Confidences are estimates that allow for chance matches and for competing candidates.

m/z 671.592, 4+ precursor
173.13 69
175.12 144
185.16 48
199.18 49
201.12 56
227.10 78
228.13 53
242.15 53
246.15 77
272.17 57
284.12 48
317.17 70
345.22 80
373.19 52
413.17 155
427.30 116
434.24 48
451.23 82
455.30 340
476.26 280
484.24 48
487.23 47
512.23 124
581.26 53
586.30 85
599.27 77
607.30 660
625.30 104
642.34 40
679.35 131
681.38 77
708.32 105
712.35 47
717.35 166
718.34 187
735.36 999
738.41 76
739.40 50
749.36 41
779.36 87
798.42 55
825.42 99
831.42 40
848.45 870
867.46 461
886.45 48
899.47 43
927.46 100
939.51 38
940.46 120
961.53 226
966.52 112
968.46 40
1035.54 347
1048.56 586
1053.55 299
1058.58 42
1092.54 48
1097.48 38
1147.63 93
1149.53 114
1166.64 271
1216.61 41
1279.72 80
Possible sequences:
1. RPEPQAFTPGLLNLPSWASESETR (confidence 0.90)
Mods: none; Chemical formula: C119H183N33O38; Monoisotopic mass: 2682.3402 Da; Share of listed intensity explained: 8%
Annotated peaks:
175.12: y(1)
679.35: b(6)
1149.53: y(10)
708.32: y(6)
927.46: b(8)
779.36: y(7)
899.47: a(8)

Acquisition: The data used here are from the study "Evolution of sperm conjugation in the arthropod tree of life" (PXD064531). Recorded for this sample: organism: Cuerna striata; material: spermatostyles (pooled from several males); extract: SDS-PAGE gel slice, in-gel tryptic digest; fraction: gel slice 2. Peptides were generated by digestion with trypsin. MS instrument: Orbitrap Fusion Lumos.